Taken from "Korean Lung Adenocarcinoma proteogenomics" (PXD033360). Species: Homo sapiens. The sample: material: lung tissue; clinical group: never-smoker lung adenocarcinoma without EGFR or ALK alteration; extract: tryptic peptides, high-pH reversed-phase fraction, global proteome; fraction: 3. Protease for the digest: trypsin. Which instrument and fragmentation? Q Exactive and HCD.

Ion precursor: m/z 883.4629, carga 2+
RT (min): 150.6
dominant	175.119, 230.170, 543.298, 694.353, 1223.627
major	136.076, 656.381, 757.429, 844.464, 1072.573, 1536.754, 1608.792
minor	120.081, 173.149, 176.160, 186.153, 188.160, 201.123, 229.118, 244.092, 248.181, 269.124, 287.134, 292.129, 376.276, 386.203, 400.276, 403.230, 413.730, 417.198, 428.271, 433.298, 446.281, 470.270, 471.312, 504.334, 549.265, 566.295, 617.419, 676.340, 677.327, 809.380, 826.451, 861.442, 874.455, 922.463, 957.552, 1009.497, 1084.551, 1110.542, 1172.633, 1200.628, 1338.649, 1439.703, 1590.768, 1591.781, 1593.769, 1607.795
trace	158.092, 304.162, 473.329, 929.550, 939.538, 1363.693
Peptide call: [TMT6plex]-PTDITSLDQYVER
Confidence in the match: 0.99
Competing matches: none in contention
Chemical formula: C74[13C]4H125N18[15N]O27
Theoretical neutral mass: 1764.9097 Da
Precursor error: +0.9 ppm
Share of listed intensity explained: 77%
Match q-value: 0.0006
Species: Homo sapiens
Neutral mass: 1764.911 Da
Peptide ends: one end was not made by the enzyme
Order taken from the database: none
What each peak is: 230.17 is whole tag, 694.35 is y5, 543.30 is b3, 175.12 is y1, 1223.63 is y10, 1072.57 is b8, 844.46 is b6, 656.38 is b4, 757.43 is b5, 136.08 is imm. Y, 1200.63 is b9, 1110.54 is y9, 826.45 is b6-18, 676.34 is y5-18, 677.33 is y5-17, 428.27 is b2, 1338.65 is y11, 287.13 is y2-17, 874.46 is precursor-18^2, 957.55 is b7, 292.13 is internal QY, 229.12 is internal DI, 417.20 is internal DITS, 809.38 is y6, 1009.50 is y8, 566.30 is y4, 386.20 is y3-17, 400.28 is a2, 922.46 is y7, 1439.70 is y12, 403.23 is y3, 201.12 is internal SL, 1172.63 is a9, 244.09 is internal DQ, 549.27 is y4-17, 939.54 is b7-18, 304.16 is y2, 158.09 is y1-17, 1363.69 is b10, 929.55 is a7